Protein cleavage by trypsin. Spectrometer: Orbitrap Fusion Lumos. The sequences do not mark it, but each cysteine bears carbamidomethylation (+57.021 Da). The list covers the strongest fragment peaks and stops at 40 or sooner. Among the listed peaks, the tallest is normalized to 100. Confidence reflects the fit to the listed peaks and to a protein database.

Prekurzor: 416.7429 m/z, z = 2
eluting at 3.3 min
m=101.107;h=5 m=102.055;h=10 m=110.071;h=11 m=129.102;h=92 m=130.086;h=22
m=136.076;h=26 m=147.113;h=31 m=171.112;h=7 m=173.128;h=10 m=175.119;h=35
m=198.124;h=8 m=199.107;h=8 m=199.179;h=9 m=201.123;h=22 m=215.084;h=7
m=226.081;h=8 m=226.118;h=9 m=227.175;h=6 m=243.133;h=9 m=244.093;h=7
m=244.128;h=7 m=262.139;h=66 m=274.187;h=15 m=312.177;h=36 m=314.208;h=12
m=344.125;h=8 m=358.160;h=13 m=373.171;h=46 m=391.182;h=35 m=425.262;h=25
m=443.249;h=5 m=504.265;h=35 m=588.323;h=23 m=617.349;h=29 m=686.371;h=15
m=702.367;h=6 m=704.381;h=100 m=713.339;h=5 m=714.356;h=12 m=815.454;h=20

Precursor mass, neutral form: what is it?
Neutral mass: 831.471 Da; formula: (m/z − 1.00728) × 2.

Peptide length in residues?
Peptide length = 7 residues.

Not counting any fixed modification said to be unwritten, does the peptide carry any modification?
No modification to report.

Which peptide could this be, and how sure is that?
KSLIEDK
Reliability: high
Runners-up: KSLLEDK - very low
I/L variants: identical fragment masses.

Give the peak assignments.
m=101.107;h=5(a1) m=102.055;h=10(E immonium) m=110.071;h=11(?) m=129.102;h=92(y1-H2O) m=130.086;h=22(y1-NH3)
m=136.076;h=26(?) m=147.113;h=31(y1) m=171.112;h=7(?) m=173.128;h=10(int. SL-CO) m=175.119;h=35(?)
m=198.124;h=8(b2-H2O) m=199.107;h=8(b2-NH3) m=199.179;h=9(int. LI-CO) m=201.123;h=22(int. SL) m=215.084;h=7(?)
m=226.081;h=8(?) m=226.118;h=9(?) m=227.175;h=6(int. LI) m=243.133;h=9(int. IE) m=244.093;h=7(?)
m=244.128;h=7(y2-H2O) m=262.139;h=66(y2) m=274.187;h=15(?) m=312.177;h=36(?) m=314.208;h=12(int. SLI)
m=344.125;h=8(?) m=358.160;h=13(int. IED) m=373.171;h=46(y3-H2O) m=391.182;h=35(y3) m=425.262;h=25(?)
m=443.249;h=5(int. SLIE) m=504.265;h=35(y4) m=588.323;h=23(?) m=617.349;h=29(y5) m=686.371;h=15(b6)
m=702.367;h=6(?) m=704.381;h=100(y6) m=713.339;h=5(?) m=714.356;h=12(?) m=815.454;h=20(?)

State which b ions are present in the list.
b6.